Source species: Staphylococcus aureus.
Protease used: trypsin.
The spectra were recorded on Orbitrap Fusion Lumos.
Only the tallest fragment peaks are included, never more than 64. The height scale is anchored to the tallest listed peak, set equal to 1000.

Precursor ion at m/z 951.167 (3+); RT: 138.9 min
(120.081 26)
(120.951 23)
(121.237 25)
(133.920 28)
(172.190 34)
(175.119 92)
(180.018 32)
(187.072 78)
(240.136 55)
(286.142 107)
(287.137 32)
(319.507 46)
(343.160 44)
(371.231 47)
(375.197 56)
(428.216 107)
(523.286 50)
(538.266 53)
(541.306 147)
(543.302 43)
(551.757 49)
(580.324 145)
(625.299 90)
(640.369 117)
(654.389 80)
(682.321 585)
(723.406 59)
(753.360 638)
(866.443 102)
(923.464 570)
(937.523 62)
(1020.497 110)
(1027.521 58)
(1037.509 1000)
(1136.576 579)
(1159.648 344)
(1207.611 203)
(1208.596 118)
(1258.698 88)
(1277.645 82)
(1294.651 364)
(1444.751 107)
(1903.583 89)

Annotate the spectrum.
  175.119 y1 +R
  375.197 y3 +AE
  538.266 y4 +Y
  625.299 y5 +S
  682.321 y6 +G
  753.360 y7 +A
  866.443 y8 +I
  923.464 y9 +G
  1037.509 y10 +N
  1136.576 y11 +V
  1207.611 y12 +A
  1294.651 y13 +S
  286.142 b3 +LN[Deamidated]G
  541.306 b6 +LAA
  654.389 b7 +L
  1159.648 b12
  1258.698 b13 +V
  287.137 y2-NH3
  523.286 b6-H2O
  187.072 int(GE)
  371.231 int(LSAV)
  120.081 Imm-F

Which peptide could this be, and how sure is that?
- LN[Deamidated]GLAALVTTFGVGELSAVNGIAGSYAER - high, 95%

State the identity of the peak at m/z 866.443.
For m/z 866.443, the assignment is y8: the last 8 residues (IAGSYAER), charge 1+.

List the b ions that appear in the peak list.
b3, b6, b7, b12 and b13.

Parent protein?
Alpha-keto-acid decarboxylase (LB359_13705, A0AAW4YBQ0), residues 63 to 91 (not unique: other genes encoding it, 12).

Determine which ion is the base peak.
The peak at m/z 1037.509 is y10: the last 10 residues (NGIAGSYAER), charge 1+.